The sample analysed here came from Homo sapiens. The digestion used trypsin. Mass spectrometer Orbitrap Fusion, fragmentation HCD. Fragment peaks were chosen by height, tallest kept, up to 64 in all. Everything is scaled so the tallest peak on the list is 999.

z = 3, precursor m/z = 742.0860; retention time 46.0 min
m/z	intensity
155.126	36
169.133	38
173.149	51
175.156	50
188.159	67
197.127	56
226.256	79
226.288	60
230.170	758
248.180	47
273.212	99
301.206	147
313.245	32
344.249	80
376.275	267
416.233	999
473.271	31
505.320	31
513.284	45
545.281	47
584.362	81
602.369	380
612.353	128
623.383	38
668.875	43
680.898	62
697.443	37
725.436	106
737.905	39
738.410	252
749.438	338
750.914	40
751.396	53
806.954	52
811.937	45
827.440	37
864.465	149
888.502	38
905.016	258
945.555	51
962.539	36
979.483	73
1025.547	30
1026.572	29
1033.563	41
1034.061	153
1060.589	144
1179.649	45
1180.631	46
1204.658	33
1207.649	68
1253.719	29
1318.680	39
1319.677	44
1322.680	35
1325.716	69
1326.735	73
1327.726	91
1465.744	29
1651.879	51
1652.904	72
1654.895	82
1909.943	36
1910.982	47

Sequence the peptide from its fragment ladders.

For the precursor at m/z 742.0860 in charge state 3+, the neutral mass is 2223.236 Da.

In the y series, reading runs from the C-terminus and begins at water plus a proton (19.018):
y1 376.275: +357.257 = K(+229.16)
y2 505.320: +129.045 = E
y3 602.369: +97.049 = P
y4 749.438: +147.069 = F
y5 864.465: +115.027 = D
y6 979.483: +115.018 = D
The last y ion falls 1244.76 short of MH+, which corresponds to a gap, left open

We read the b series from the N-terminus, starting from a proton (1.007):
b1 301.206: +300.199 = A with the terminal +229.16
b2 416.233: +115.027 = D
b3 513.284: +97.051 = P
b4 612.353: +99.069 = V
b5 725.436: +113.083 = L/I
b6 888.502: +163.066 = Y

Joining the ladders at b 888.502 and y 979.483: 357.27 = K(+229.16)

For the matched peptide, [TMT6plex]-ADPVLYK[TMT6plex]DDFPEK[TMT6plex], the calculated mass is 2223.240 Da. The steps do not tell L from I, so the letters chosen there are not shown by the ladders.

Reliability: secure
Fragment annotation:
ion	m/z
internal PV-CO	169.133
internal PV	197.127
whole tag	230.170
a1	273.212
b1	301.206
y1	376.275
b2	416.233
y2	505.320
b3	513.284
y3-H2O	584.362
y3	602.369
b4	612.353
b7++	623.383
y7++	668.875
b8++	680.898
a5	697.443
b5	725.436
b9++	738.410
y4	749.438
y9++	806.954
b10++	811.937
y5	864.465
b6	888.502
y11++	905.016
internal PVLYK[TMT6plex]D	945.555
y12++	962.539
y6	979.483